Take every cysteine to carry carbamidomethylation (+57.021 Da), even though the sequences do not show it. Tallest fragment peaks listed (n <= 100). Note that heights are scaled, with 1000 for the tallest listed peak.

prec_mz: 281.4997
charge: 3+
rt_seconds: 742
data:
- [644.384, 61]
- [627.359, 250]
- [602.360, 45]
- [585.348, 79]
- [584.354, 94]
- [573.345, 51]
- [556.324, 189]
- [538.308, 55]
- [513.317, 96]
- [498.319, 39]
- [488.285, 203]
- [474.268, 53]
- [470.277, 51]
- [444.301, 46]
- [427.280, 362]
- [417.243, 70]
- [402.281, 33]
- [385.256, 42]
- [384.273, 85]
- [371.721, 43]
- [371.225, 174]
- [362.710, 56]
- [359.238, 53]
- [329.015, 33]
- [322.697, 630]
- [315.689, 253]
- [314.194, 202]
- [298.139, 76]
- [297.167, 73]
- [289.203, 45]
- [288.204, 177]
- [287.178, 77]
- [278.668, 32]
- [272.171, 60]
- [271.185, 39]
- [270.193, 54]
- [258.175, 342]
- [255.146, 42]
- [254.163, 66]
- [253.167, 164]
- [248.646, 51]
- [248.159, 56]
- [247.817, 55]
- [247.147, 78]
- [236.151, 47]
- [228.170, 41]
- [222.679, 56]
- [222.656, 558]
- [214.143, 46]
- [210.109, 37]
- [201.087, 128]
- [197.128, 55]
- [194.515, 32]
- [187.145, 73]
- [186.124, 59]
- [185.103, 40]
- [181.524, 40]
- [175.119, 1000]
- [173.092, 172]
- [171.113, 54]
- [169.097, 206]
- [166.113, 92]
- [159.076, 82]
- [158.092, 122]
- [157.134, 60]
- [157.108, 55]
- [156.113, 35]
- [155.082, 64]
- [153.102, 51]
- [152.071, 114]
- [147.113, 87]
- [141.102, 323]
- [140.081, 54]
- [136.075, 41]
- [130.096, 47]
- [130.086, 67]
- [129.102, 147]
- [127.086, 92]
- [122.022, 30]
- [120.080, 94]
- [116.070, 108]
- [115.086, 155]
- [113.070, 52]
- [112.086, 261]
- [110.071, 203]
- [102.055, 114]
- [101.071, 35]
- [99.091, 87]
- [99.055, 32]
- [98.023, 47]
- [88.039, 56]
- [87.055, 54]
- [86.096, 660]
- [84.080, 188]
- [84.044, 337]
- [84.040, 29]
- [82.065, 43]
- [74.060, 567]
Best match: TPAELRR
P(correct): 98%
Modifications: none | Calculated monoisotopic mass: 841.4770 Da | Error: +0.3 ppm | Bond coverage: 6 of 6 | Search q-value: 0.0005 | Source protein: Sin3-associated polypeptide SAP18 (SAP18, S8F3I3) | Taxon: Toxoplasma gondii | Measured neutral mass: 841.477 Da | Residues the ladder does not order: none
Peak assignments: 74.060 (a1), 84.044 (immonium E-H2O), 86.096 (immonium L/I), 102.055 (immonium E), 112.086 (immonium R-NH3), 141.102 (PA-CO internal), 157.108 (y1-H2O), 158.092 (y1-NH3), 166.113 (y2++), 169.097 (PA internal), 171.113 (a2), 173.092 (AE-CO internal), 175.119 (y1), 201.087 (AE internal), 214.143 (y3-NH3++), 222.656 (y3++), 247.817 (y6+++), 270.193 (LR internal), 278.668 (y4-NH3++), 287.178 (y4++), 298.139 (PAE internal), 314.194 (y2-NH3), 322.697 (y5++), 362.710 (y6-NH3++), 371.225 (y6++), 427.280 (y3-NH3), 444.301 (y3), 556.324 (y4-NH3), 573.345 (y4), 627.359 (y5-NH3), 644.384 (y5)

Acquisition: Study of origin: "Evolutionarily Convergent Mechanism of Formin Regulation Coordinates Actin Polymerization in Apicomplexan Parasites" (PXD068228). The sample originates from Toxoplasma gondii ME49. Conditions of this sample: strain: ME49; extract: in-gel tryptic digest. The peptides come from proteins digested with trypsin. Data acquired on Orbitrap Eclipse.